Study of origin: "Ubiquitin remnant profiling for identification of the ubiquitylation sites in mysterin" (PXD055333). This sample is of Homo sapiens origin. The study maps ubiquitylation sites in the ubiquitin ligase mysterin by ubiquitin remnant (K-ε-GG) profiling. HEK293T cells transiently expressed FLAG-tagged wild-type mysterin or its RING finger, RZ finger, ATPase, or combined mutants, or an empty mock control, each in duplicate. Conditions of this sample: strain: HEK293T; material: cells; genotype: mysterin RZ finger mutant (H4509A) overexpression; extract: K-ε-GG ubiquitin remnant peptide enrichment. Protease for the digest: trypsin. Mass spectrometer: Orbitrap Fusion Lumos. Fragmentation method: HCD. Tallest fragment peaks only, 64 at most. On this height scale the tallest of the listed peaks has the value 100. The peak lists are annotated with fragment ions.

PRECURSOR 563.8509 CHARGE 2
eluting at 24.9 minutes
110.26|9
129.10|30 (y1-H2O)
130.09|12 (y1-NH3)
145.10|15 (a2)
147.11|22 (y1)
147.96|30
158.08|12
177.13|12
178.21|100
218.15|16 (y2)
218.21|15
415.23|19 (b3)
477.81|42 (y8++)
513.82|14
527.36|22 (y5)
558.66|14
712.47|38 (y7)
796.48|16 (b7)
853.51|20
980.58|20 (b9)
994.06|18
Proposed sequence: TAK(+114.04)GKPVLAK (confident, 99%)
Modified residues: a diglycine remnant of ubiquitin on K3 | Theoretical neutral mass: 1125.6870 Da | Precursor mass error: +0.2 ppm | Explained intensity: 51% | Cleavages seen: 6 of 9 | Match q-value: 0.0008 | Organism: Homo sapiens | Order not fixed by the main ion series: T1-A2, G4-K5, P6-V7